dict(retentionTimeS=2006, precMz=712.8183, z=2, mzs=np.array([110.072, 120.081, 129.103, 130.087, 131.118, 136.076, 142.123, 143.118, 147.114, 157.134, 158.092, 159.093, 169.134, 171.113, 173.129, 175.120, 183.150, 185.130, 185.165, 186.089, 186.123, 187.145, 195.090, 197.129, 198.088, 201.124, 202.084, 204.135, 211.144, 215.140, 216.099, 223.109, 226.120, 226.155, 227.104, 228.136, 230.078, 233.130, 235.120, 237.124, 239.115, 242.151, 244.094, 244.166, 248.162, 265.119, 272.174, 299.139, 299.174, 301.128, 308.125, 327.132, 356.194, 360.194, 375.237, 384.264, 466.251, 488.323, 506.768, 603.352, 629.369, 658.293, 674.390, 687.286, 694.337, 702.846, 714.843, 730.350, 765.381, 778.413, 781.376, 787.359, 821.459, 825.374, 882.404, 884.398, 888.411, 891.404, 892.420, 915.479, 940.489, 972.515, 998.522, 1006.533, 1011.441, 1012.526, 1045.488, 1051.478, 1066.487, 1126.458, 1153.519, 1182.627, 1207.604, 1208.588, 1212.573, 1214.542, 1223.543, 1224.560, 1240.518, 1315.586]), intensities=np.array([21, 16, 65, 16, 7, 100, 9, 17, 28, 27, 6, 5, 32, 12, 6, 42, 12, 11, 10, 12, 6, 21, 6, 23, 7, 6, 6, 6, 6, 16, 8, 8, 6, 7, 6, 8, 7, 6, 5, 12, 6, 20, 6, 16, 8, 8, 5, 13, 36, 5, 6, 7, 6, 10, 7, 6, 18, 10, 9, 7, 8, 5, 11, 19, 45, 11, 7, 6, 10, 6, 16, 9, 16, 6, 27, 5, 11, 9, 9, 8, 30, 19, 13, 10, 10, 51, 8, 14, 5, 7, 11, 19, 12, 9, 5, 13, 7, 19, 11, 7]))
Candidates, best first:
  AINDEGMPMYQR, 0.99
Modifications: none | Chemical formula: C59H93N17O20S2 | Mass error: -0.3 ppm | Matched intensity: 24% | Backbone bonds with an ion: 7 of 11
Annotated peaks: 136.076 (imm Y), 157.134 (a(2)), 158.092 (y(1)-NH3), 175.120 (y(1)), 185.130 (b(2)), 299.174 (b(3)), 694.337 (y(5)), 825.374 (y(6)), 882.404 (y(7)), 1011.441 (y(8)), 1126.458 (y(9)), 1240.518 (y(10))

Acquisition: Digestion enzyme: trypsin. These are HCD spectra.